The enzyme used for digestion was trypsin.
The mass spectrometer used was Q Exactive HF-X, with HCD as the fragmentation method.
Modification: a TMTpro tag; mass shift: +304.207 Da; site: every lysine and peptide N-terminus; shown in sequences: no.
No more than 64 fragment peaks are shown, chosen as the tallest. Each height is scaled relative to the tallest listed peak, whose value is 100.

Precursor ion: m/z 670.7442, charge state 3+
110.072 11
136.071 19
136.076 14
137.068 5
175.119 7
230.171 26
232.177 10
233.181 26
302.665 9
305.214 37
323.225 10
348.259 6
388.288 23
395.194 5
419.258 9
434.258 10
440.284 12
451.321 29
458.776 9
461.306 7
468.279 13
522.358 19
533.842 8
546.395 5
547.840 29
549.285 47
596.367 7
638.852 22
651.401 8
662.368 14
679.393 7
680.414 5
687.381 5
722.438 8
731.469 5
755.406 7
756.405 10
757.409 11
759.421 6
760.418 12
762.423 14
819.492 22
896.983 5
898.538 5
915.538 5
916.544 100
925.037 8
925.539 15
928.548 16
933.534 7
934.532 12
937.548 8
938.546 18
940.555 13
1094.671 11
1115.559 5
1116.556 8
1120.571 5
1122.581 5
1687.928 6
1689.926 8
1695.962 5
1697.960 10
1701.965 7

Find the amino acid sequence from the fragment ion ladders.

Given a precursor m/z of 670.7442 and a charge of 3+, the neutral mass equals 2009.211 Da.

With water plus a proton (19.018) as the starting point, the y ladder from the C-terminus reads:
y1 451.321: +432.303 = K(+304.21)
y2 522.358: +71.037 = A
y3 651.401: +129.043 = E
y4 722.438: +71.037 = A
y5 819.492: +97.054 = P
y6 916.544: +97.052 = P
From the last y ion to the intact peptide (MH+): 1093.67 = a gap (residues unknown)

The b-ion series, read from the N-terminus, with a start of 1.007 (one proton):
b1 434.258: +433.251 = E with the terminal +304.21
b2 549.285: +115.027 = D
b3 662.368: +113.083 = L/I
b4 1094.671: +432.303 = K(+304.21)

Sequence matched: EDIKPPAEAK (theoretical mass 2009.198 Da). Caveat: nothing in these steps tells L from I.

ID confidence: 99%
Marked peaks:
m/z 305.214: tag ion
m/z 395.194: PPAE internal
m/z 434.258: b1+
m/z 451.321: y1+
m/z 458.776: y6++
m/z 522.358: y2+
m/z 547.840: b4++
m/z 549.285: b2+
m/z 596.367: b5++
m/z 651.401: y3+
m/z 662.368: b3+
m/z 680.414: b7++
m/z 722.438: y4+
m/z 731.469: y8++
m/z 819.492: y5+
m/z 898.538: y6-H2O+
m/z 916.544: y6+
m/z 1094.671: b4+